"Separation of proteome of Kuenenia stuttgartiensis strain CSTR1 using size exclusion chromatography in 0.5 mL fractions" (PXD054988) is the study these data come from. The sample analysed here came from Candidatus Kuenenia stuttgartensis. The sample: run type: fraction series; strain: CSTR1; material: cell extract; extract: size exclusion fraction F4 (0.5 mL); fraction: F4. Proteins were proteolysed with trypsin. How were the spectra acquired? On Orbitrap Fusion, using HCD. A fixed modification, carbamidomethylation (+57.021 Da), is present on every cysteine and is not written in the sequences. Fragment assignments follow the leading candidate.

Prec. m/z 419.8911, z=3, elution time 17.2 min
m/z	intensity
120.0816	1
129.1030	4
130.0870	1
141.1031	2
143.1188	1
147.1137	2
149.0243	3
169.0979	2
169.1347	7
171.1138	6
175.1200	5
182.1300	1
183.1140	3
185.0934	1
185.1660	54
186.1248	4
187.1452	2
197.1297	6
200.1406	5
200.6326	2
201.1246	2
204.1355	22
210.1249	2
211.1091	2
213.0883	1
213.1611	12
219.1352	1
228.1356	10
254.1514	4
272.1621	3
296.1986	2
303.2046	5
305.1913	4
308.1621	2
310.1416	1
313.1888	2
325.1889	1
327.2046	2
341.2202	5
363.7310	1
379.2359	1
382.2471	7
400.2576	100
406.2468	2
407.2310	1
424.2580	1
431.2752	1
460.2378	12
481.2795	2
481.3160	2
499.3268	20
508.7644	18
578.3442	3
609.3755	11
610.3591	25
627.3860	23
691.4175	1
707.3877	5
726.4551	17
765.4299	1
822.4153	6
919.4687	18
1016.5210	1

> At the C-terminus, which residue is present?
R = arginine.

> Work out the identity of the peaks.
919.4687 is y7; 508.7644 is y8^2; 460.2378 is y7^2; 822.4153 is y6; 171.1138 is b2; 707.3877 is y5; 175.1200 is y1; 578.3442 is y4; 143.1188 is a2; 120.0816 is Imm-F; 1016.5210 is y8; 431.2752 is y3

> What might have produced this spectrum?
IGAPPDEFQKR
Estimated probability: 0.99

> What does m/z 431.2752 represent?
The peak at m/z 431.2752 is assigned to y3, which represents the last 3 residues (QKR), charge 1+.

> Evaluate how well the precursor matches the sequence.
Theoretical m/z = 419.8911, thus error = +0.1 ppm.

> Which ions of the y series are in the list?
y1, y3, y4, y5, y6, y7 and y8.